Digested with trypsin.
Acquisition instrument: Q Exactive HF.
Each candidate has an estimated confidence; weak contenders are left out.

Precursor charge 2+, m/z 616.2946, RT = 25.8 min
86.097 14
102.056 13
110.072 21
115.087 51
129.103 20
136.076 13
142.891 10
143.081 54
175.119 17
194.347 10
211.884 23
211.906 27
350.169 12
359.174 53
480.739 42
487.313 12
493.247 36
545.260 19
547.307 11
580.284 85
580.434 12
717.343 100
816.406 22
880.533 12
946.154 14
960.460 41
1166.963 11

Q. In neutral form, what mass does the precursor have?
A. Result 1230.575 Da; calc: (m/z − 1.00728) × 2.

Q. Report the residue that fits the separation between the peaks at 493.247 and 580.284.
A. gap=87.037; residue=serine (S); residue mass=87.032

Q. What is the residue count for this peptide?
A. Residue count: 12.

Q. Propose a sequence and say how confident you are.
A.
1. AAEGSVHSGNFR, probability 0.99

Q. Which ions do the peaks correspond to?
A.
ion	m/z
imm(E)	102.06
imm(H)	110.07
a2	115.09
b2	143.08
y1	175.12
y6-H2O^2	350.17
y6^2	359.17
y9^2	480.74
y4	493.25
y10^2	545.26
y5	580.28
y6	717.34
y7	816.41
y9	960.46

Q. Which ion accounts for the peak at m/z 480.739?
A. m/z 480.739 is due to y9^2, that is, the last 9 residues (GSVHSGNFR), charge 2+.

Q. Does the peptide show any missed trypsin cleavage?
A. There are none.

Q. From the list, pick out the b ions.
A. b2.

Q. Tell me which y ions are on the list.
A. y1, y4, y5, y6, y7, y9 and y10.